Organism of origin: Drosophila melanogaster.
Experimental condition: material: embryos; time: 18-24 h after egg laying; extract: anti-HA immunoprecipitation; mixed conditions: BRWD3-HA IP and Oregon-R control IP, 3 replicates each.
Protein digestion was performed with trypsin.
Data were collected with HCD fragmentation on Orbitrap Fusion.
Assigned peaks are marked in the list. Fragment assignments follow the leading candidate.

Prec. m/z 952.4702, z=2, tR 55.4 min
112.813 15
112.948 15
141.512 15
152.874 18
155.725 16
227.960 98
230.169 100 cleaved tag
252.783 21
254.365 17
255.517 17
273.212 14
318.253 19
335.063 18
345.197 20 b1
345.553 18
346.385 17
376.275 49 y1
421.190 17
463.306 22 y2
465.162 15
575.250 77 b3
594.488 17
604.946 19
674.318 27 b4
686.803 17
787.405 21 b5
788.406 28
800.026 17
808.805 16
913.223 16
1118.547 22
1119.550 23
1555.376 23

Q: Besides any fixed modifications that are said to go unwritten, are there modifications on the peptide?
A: Yes, a TMT 6/10/11-plex tag on the N-terminus, carbamidomethylation on C6 and a TMT 6/10/11-plex tag on K12.

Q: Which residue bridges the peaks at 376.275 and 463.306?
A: The gap is 87.031, which matches serine (S), residue mass 87.032.

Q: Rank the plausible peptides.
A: (+229.16)-DDDVIC(+57.02)TTEYSK(+229.16), probability 99%

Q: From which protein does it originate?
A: Laminin subunit alpha (LanA, Q00174), residues 183 to 194; it is shared, with other genes numbering 1.

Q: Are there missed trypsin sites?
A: No missed sites.